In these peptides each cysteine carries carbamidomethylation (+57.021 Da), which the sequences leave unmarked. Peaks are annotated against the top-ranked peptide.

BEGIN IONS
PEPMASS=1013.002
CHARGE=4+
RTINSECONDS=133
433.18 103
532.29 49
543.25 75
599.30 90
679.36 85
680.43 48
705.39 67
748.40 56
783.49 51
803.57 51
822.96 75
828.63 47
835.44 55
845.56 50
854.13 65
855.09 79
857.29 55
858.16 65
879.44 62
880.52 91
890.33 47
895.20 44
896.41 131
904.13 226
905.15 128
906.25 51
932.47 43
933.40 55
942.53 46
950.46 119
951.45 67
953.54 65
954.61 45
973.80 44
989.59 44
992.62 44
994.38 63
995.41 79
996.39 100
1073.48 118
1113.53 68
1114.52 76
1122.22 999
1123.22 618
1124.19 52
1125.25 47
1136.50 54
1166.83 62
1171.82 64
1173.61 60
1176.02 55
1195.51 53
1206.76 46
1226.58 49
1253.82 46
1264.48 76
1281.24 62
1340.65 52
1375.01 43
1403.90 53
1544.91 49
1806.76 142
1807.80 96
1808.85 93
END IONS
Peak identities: y(4) (433.18) | y(5) +V (532.29) | y(6) +F (679.36) | y(8) +EA (879.44) | y(15)²⁺ (822.96) | y(16)²⁺ +M[Oxidation] (896.41) | y(20)²⁺ (1122.22) | b(5) (543.25) | b(8) +PYF (950.46) | b(10) +GE (1136.50) | b(12) +FG (1340.65) | b(16) (1806.76) | b(16)²⁺ (904.13) | b(8)-H2O (932.47) | b(8)-NH3 (933.40) | y(19)²⁺ or b(19)²⁺ (1073.48) | y(6) 13C (680.43) | b(8) 13C (951.45) | b(16) 13C (1807.80)
Call: TTLLNPYFGEFGGM[Oxidation]YVPQILM[Oxidation]PALNQLEEAFVSAQK (0.90)
PTMs: oxidation on M14 and oxidation on M21
Formula: C186H282N42O55S2
Theoretical neutral mass: 4048.0002 Da
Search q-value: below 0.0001
Order taken from the database: T1-N5, P6-F8, G9-E10, F11-G12, G13-V16, P17-L20, P22-E28, E29-A30, S33-K36

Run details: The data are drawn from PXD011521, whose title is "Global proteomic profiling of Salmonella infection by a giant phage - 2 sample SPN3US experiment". Protease used: trypsin. Which instrument? LTQ Orbitrap Velos. Fragment masses are of low resolution, good to about 0.5 m/z.